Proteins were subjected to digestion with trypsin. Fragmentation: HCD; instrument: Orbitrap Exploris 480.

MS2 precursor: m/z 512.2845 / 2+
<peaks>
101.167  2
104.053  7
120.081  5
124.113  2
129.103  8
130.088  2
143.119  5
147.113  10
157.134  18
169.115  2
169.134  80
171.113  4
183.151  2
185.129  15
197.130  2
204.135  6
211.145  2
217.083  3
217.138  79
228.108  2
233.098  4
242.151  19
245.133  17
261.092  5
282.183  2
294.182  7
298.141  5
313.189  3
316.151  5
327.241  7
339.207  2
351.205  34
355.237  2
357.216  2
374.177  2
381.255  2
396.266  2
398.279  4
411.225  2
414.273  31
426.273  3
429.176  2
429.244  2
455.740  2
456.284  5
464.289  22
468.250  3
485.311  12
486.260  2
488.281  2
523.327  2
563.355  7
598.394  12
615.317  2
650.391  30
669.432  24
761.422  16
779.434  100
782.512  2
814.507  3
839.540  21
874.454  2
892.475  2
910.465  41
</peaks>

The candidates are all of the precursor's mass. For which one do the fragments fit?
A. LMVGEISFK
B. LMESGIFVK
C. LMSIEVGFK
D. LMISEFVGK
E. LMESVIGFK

E, that is, LMESVIGFK. The matched b and y ions number 6 for A, 9 for B, 7 for C, 6 for D and 11 for E.

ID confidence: 99%
Marked peaks:
y1	147.113
y2	294.182
y3	351.205
y4	464.289
y5	563.355
y5(2+)	282.183
y6	650.391
y7	779.434
y8(2+)	455.740
b2	245.133
b3	374.177
y1-H2O	129.103
y1-NH3	130.088
y7-H2O	761.422
a2	217.138
int(IG-CO)	143.119
int(IG)	171.113
int(ES)	217.083
int(ME-CO)	233.098
int(ME)	261.092
int(ESV-H2O)	298.141
int(ESV)	316.151
int(SVIG)	357.216
immonium M	104.053
immonium F	120.081
Looks chimeric with: LAGLALAPIGK (2+, m/z 512.33): b2 185.129, y2 204.135, b3 242.151, b4 355.237, y4 414.273, b5 426.273, y5 485.311, y6 598.394, y7 669.432, y8 782.512, y9 839.540